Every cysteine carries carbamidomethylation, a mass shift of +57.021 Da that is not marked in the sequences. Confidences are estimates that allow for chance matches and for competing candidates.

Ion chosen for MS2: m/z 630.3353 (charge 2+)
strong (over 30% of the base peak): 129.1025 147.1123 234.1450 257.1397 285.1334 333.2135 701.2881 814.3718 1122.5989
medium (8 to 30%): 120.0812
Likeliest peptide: HFEATDILVSK (prob. 0.99)
Mods: none
Chemical formula: C57H90N14O18
Theoretical neutral mass: 1258.6558 Da
Share of listed intensity explained: 100%
Backbone bonds with an ion: 7 of 10
Protein: Eukaryotic translation initiation factor 5B (EIF5B, O60841)
Location: 1175-1185
Measured neutral mass: 1258.656 Da
Explained peaks:
- 120.0812: imm F
- 129.1025: y1-H2O
- 147.1123: y1
- 234.1450: y2
- 257.1397: a2
- 285.1334: b2
- 333.2135: y3
- 701.2881: b6
- 814.3718: b7
- 1122.5989: y10

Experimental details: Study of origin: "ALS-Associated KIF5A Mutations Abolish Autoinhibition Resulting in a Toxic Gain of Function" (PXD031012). This sample is of Homo sapiens origin. Recorded for this sample: strain: SK-N-AS; material: cell lysate; genotype: V5-KIF5A wild type; treatment: anti-V5 immunoprecipitation; time: 24 h after transfection; extract: V5 immunoprecipitate eluate; method: nanoLC C18, positive mode, DDA, Q Exactive. The protease here was trypsin.